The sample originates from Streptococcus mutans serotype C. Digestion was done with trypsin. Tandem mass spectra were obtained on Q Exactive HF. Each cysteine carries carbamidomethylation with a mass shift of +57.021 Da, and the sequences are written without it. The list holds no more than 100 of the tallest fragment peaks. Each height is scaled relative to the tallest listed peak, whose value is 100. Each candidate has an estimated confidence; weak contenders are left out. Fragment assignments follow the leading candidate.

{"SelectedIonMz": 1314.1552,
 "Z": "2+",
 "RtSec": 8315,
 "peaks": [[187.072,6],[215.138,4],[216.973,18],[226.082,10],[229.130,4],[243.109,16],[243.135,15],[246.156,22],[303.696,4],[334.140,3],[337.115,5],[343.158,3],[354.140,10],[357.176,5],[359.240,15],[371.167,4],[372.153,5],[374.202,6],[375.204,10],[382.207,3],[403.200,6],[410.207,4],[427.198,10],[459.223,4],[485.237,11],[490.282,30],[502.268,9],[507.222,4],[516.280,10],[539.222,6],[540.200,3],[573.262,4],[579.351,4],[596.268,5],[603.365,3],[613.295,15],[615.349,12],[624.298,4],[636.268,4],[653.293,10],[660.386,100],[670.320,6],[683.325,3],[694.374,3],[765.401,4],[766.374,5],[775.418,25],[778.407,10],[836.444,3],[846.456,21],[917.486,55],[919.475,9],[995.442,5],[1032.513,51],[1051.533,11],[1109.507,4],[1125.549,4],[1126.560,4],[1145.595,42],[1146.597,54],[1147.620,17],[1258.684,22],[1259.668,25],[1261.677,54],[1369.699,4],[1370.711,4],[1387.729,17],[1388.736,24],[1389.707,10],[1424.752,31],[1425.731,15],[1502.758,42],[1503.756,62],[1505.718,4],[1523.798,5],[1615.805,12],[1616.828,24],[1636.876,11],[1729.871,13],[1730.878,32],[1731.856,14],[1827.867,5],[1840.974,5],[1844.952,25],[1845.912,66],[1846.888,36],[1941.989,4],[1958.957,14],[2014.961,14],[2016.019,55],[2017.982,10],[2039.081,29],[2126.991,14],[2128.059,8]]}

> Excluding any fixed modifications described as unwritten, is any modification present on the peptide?
None to report.

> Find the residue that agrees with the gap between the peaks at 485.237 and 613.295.
The gap is 128.058, which matches glutamine (Q), residue mass 128.059.

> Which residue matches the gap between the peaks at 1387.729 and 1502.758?
Peak-to-peak difference 115.029; matches aspartate (D), residue mass 115.027.

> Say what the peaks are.
  246.16 y(2) +AR
  359.24 y(3) +I
  490.28 y(4) +M
  603.37 y(5) +I
  660.39 y(6) +G
  775.42 y(7) +D
  846.46 y(8) +A
  917.49 y(9) +A
  1032.51 y(10) +D
  1145.60 y(11) +I
  1258.68 y(12) +I
  1387.73 y(13) +E
  694.37 y(13)^2+
  1502.76 y(14) +D
  1729.87 y(16) +NI
  243.14 b(2) +IE
  357.18 b(3) +N
  485.24 b(4) +Q
  613.30 b(5) +Q
  670.32 b(6) +G
  1125.55 b(10)
  229.13 y(2)-NH3
  1369.70 y(13)-H2O
  1370.71 y(13)-NH3
  1827.87 y(17)-NH3
  596.27 b(5)-NH3
  653.29 b(6)-NH3
  765.40 b(7)-H2O
  766.37 b(7)-NH3
  995.44 b(9)-NH3
  215.14 a(2)
  354.14 int(ENQ-H2O)
  371.17 int(NQQ)
  372.15 int(ENQ)
  1126.56 b(10) isotope
  1146.60 y(11) isotope
  1388.74 y(13) isotope
  1503.76 y(14) isotope

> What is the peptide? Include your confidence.
IENQQGIDNIDEIIDAADGIMIAR, confident

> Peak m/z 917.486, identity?
The ion y(9) accounts for m/z 917.486: the last 9 residues (AADGIMIAR), charge 1+.

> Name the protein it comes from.
Pyruvate kinase (pyk, A0AAX1K3G1), residues 249 to 272.

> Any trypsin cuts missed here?
No missed cleavages.